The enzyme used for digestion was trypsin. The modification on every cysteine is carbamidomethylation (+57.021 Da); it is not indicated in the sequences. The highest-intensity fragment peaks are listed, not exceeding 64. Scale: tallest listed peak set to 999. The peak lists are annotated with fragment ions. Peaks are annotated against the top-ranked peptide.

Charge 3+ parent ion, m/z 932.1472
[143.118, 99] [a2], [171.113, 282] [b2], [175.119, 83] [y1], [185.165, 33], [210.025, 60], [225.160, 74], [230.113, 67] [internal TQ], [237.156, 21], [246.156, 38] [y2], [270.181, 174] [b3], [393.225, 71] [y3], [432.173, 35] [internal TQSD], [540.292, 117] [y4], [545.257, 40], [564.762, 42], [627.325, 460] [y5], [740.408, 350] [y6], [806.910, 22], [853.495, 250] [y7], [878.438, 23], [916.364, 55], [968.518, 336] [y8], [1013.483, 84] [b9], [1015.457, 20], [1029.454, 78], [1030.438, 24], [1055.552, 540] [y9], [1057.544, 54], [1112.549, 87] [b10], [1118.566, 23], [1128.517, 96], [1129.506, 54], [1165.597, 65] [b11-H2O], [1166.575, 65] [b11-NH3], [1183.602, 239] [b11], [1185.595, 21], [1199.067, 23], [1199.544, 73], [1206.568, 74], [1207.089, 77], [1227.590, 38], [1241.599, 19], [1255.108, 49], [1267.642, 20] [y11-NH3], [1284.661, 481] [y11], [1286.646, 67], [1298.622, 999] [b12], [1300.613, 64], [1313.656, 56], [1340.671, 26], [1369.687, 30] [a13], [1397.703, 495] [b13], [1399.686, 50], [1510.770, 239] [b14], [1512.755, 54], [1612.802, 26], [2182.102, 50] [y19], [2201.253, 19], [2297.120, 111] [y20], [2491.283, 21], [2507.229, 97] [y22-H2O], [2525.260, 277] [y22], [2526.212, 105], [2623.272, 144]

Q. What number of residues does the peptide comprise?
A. 25 residues in total.

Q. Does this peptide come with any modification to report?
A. None.

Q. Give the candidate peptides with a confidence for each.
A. VAVLDDEDRVADVLTQSDLISFFAR 0.99

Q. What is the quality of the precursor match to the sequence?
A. The calculated m/z comes out at 932.1468, for an error of +0.5 ppm.

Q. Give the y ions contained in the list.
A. y1, y2, y3, y4, y5, y6, y7, y8, y9, y11, y19, y20 and y22.

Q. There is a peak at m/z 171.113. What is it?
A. At m/z 171.113 the ion is b2, which denotes the first 2 residues (VA), charge 1+.